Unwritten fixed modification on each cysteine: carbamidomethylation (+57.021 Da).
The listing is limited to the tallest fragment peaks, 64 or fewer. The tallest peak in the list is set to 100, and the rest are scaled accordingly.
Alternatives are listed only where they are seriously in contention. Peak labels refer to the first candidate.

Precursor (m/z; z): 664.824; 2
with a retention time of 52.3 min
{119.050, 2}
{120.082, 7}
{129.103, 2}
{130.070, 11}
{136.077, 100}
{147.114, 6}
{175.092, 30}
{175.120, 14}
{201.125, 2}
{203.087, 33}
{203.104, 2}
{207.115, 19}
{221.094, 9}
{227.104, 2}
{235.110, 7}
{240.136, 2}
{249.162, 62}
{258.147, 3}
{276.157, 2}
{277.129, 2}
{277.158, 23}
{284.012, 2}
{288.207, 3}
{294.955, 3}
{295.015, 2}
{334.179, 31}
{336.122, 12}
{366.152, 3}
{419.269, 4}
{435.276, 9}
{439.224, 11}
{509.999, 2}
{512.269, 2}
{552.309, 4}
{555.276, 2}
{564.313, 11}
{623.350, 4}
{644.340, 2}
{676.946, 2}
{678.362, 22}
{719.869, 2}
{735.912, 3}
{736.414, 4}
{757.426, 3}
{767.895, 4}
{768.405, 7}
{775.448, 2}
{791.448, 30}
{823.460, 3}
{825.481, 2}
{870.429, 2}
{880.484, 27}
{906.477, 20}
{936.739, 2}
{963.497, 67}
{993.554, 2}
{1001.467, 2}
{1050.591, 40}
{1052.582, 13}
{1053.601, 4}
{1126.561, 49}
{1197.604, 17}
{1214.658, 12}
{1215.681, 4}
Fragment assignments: y(1) 175.120; y(2) 288.207; y(3) 435.276; y(4) 564.313; y(5) 678.362; y(6) 791.448; y(7) 906.477; y(8) 963.497; y(9) 1126.561; y(10) 1197.604; b(2) 203.087; b(3) 366.152; y(9)-NH3^2 555.276; a(2) 175.092; AY-CO internal 207.115; YG internal 221.094; AY internal 235.110; YGD internal 336.122; Imm-F 120.082; Imm-Y 136.077
Best hit: MAYGDLNEFLR
ID confidence: firm
Lower-ranked matches: none
Modifications: none
Calculated monoisotopic mass: 1327.6231 Da
Explained intensity: 58%
Source protein: Muscle, skeletal receptor tyrosine-protein kinase (MUSK, O15146)
Location: 658-668
Protein's organism: Homo sapiens
Stretches of unproven order: none

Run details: The sample was taken from Homo sapiens. The spectra were recorded with HCD fragmentation.